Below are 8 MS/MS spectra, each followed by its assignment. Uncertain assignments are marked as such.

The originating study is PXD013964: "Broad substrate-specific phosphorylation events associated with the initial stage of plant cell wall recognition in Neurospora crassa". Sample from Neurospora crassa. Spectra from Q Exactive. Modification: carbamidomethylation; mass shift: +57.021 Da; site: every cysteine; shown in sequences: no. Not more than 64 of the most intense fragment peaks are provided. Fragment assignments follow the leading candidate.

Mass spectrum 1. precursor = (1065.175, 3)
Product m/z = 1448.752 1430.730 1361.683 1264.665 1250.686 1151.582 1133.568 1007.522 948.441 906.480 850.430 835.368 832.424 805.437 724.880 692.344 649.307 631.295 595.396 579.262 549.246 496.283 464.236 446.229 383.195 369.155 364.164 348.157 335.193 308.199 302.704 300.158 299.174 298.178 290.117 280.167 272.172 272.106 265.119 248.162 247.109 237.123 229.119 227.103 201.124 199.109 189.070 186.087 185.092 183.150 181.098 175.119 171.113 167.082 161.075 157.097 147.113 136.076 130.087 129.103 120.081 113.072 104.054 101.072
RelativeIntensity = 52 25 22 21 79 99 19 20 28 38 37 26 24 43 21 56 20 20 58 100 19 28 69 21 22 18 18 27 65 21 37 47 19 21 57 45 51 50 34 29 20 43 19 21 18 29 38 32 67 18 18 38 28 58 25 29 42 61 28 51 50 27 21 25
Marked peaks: nothing assigned
Best candidate: unassigned

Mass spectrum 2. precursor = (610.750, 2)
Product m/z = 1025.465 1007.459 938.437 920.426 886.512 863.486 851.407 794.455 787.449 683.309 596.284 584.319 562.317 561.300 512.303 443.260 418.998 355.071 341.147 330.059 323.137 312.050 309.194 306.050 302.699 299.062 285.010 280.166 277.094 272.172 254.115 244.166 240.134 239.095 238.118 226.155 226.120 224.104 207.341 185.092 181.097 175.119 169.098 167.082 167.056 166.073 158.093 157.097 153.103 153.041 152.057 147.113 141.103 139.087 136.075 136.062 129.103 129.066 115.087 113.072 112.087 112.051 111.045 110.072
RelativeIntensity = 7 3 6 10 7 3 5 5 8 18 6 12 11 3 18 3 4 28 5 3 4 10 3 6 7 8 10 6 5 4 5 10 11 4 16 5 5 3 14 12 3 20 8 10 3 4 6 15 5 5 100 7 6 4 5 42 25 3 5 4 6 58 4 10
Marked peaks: 175.119 is y1; 596.284 is y6; 683.309 is y7; 185.092 is b2; 158.093 is y1-NH3; 851.407 is y9-H3PO4; 938.437 is y10-H3PO4; 1025.465 is y11-H3PO4; 167.082 is b2-H2O; 254.115 is b3-H2O; 341.147 is b4-H3PO4; 157.097 is a2; 112.087 is R-NH3 immonium; 136.075 is Y immonium
Best candidate: PSSS(ph)VSGSYGGR [leaning, 80%]; else PSS(ph)SVSGSYGGR [doubtful, 15%]
Same sequence; the site is what is uncertain.

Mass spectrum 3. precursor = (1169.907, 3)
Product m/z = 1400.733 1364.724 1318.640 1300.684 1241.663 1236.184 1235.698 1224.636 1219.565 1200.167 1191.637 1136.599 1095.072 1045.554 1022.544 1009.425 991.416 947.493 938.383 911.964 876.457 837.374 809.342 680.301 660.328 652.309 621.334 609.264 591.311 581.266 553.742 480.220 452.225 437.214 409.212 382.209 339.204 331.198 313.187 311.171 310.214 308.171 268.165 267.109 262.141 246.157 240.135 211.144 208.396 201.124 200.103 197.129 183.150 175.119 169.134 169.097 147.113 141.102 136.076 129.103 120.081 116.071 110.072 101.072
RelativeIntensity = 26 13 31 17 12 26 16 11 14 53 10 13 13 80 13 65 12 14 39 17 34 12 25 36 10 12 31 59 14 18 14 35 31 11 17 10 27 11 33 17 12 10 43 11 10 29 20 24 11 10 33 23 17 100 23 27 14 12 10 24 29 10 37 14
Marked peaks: nothing assigned
Best candidate: no confident match

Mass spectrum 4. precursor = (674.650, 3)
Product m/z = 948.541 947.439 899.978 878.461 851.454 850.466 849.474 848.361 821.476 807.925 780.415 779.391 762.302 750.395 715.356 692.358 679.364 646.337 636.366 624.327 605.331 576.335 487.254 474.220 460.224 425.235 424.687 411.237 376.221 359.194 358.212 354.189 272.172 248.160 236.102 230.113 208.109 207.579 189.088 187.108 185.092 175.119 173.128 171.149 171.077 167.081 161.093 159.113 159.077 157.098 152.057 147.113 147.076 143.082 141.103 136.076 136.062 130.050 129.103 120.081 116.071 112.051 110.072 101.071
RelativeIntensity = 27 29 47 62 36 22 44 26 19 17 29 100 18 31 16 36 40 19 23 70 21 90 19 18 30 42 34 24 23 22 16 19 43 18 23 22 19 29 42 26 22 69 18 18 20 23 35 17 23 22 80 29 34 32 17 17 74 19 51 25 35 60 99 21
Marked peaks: 147.113 is y1; 248.160 is y2; 376.221 is y3; 605.331 is y5; 692.358 is y6; 779.391 is y7; 878.461 is y8; 189.088 is b2; 129.103 is y1-H2O; 116.071 is y2-NH3(2+); 358.212 is y3-H2O; 359.194 is y3-NH3; 487.254 is y4-NH3; 171.077 is b2-H2O; 848.361 is b8-H3PO4; 424.687 is b8-H3PO4(2+); 947.439 is b9-H3PO4; 474.220 is b9-H3PO4(2+); 161.093 is a2; 101.071 is Q immonium
Best candidate: STVS(ph)RPAS(ph)VVVSSTQQTK [leaning, 75%]; else S(ph)TVS(ph)RPASVVVSSTQQTK [doubtful, 5%]; else ST(ph)VSRPAS(ph)VVVSSTQQTK [doubtful, 5%]; else S(ph)TVSRPAS(ph)VVVSSTQQTK [doubtful, 5%]
Same sequence; the site is what is uncertain.

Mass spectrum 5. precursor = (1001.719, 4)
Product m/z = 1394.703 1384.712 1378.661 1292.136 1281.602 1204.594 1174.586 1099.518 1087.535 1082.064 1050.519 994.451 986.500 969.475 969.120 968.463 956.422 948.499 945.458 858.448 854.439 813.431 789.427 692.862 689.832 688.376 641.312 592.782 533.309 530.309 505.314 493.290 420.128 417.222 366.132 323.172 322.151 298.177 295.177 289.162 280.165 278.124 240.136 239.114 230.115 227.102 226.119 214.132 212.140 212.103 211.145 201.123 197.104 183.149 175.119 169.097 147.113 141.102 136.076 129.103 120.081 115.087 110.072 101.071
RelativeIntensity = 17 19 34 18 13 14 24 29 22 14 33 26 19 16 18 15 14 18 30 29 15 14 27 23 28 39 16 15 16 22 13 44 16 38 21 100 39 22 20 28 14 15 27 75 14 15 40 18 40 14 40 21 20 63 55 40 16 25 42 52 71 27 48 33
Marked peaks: nothing assigned
Best candidate: no confident match

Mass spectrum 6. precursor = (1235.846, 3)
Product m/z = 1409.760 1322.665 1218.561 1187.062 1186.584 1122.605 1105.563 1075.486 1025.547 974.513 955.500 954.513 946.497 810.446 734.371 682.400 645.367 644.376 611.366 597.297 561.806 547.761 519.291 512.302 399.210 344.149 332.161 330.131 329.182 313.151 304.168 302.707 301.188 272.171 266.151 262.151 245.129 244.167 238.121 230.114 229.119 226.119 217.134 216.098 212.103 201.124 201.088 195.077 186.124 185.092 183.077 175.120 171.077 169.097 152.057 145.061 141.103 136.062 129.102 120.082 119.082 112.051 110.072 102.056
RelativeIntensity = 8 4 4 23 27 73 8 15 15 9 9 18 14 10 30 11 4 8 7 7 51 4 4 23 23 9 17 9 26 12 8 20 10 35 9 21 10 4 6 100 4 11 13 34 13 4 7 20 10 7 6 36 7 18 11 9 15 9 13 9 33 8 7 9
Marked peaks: nothing assigned
Best candidate: not identified

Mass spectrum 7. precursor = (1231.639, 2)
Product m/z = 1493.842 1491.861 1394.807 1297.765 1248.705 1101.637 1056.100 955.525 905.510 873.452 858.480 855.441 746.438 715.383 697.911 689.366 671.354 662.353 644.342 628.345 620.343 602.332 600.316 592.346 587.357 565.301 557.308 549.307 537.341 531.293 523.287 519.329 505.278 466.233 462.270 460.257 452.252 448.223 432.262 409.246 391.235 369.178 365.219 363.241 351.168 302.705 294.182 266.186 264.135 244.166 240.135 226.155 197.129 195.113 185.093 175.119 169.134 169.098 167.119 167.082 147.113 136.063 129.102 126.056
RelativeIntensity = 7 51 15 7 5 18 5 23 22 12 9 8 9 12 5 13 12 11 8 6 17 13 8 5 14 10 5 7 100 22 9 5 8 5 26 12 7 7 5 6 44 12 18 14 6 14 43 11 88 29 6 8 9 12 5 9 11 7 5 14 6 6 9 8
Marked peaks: 147.113 is y1; 244.166 is y2; 537.341 is y5; 905.510 is y9; 1101.637 is y11; 1297.765 is y13; 1394.807 is y14; 697.911 is y14(2+); 1491.861 is y15; 746.438 is y15(2+); 185.093 is b2; 369.178 is b4; 466.233 is b5; 662.353 is b7; 129.102 is y1-H2O; 226.155 is y2-H2O; 592.346 is y12-NH3(2+); 167.082 is b2-H2O; 351.168 is b4-H2O; 448.223 is b5-H2O; 644.342 is b7-H2O; 715.383 is b8-H2O; 873.452 is b10-H3PO4; 240.135 is PAA internal; 294.182 is PPV internal; 365.219 is PPVA internal; 391.235 is PPPV internal; 462.270 is PPPVA internal; 565.301 is PVPAAE internal; 587.357 is PPPVPV internal
Best candidate: SPSPPPVAS(ph)APPPVPVPAAEPPVPK [tentative, 55%]; else S(ph)PSPPPVASAPPPVPVPAAEPPVPK [doubtful, 35%]
Same sequence; the site is what is uncertain.

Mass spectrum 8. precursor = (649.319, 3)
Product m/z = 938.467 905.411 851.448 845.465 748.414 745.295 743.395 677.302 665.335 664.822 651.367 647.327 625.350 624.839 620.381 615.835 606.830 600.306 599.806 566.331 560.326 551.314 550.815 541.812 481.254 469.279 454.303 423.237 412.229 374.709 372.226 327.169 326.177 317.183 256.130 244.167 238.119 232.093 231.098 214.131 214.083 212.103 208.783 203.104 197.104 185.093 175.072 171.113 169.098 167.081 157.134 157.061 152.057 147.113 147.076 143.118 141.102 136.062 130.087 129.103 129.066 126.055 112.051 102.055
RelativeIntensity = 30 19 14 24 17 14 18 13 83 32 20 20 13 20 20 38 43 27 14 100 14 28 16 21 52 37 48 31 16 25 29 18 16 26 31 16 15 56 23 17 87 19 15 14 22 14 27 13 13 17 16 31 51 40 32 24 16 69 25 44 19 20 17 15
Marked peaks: nothing assigned
Best candidate: no reliable match